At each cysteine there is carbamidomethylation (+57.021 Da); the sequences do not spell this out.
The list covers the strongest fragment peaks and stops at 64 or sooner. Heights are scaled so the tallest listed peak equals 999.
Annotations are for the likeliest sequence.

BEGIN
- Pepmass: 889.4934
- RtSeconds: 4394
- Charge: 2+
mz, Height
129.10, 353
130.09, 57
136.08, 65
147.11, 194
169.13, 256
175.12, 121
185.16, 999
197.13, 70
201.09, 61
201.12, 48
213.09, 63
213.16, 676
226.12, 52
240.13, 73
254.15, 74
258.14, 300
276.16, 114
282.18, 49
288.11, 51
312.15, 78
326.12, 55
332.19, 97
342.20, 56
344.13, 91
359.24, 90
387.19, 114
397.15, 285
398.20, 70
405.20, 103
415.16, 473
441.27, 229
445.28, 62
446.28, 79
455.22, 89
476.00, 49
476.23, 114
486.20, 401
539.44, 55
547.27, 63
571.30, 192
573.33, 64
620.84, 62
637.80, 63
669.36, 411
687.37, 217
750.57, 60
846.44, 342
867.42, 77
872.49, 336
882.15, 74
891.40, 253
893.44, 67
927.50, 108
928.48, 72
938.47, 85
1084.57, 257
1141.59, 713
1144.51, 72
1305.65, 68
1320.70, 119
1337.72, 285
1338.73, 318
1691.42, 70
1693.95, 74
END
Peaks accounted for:
y1: 147.11
y3: 332.19
y4: 445.28
y5: 573.33
y6: 687.37
y8: 872.49
y10: 1084.57
y11: 1141.59
y11++: 571.30
y12++: 620.84
y13: 1337.72
y13++: 669.36
b2: 213.16
b4: 441.27
y1-H2O: 129.10
y1-NH3: 130.09
y2-NH3: 258.14
y13-NH3: 1320.70
a2: 185.16
PV-CO internal: 169.13
PV internal: 197.13
DP internal: 213.09
PVG internal: 254.15
DPV internal: 312.15
ILD internal: 342.20
PDGK internal: 398.20
y13 M+1: 1338.73
Interpretation: VILDPVGPDGKNQLGQK
Chance of being right: 0.99
Modified residues: none | Chemical formula: C78H132N22O25 | Calculated mass: 1776.9734 Da | Error: -0.6 ppm | Cleavages seen: 11 of 16 | Protein: Major vault protein (MVP, Q14764) | Residues: 283-299 | Taxon: Homo sapiens | Order not fixed by the main ion series: V1-I2, L3-D4, P8-D9, G10-K11, G15-Q16

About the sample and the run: Taxon: Homo sapiens. The sample: material: colon mucosa biopsy; clinical group: rheumatoid arthritis, gastrointestinal healthy; method: label-free LC-MS/MS, Q Exactive Plus, positive DDA. Fragmentation | HCD.